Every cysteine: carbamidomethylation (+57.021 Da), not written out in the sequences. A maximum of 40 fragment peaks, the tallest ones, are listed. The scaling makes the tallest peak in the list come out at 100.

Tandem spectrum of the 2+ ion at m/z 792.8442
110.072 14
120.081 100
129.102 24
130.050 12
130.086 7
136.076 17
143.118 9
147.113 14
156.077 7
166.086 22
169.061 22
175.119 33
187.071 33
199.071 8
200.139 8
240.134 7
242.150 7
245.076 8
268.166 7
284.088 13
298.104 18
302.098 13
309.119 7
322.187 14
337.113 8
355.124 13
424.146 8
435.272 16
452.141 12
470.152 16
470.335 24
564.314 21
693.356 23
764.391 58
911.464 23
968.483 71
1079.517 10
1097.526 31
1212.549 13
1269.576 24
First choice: EGEGDEGFAEELFR [high]
Mods: none
Error: -0.1 ppm
Matched intensity: 72%
Bond coverage: 12 of 13
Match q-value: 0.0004
Stretches of unproven order: E1-G2
Peak annotations: imm. F = 120.081; b2-H2O = 169.061; y1 = 175.119; b2 = 187.071; int(DE) = 245.076; int(EGD-H2O) = 284.088; b3-H2O = 298.104; int(EGD) = 302.098; y2 = 322.187; b4-H2O = 355.124; y3 = 435.272; b5-H2O = 470.152; y4 = 564.314; y5 = 693.356; y6 = 764.391; y7 = 911.464; y8 = 968.483; y9-H2O = 1079.517; y9 = 1097.526; y10 = 1212.549; y11 = 1269.576

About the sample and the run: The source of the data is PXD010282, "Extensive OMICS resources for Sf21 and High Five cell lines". Species in the dataset: Spodoptera frugiperda and Trichoplusia ni. Proteins were cut into peptides with trypsin. Where isotope peaks gave a fragment's charge, it was converted to its singly charged m/z.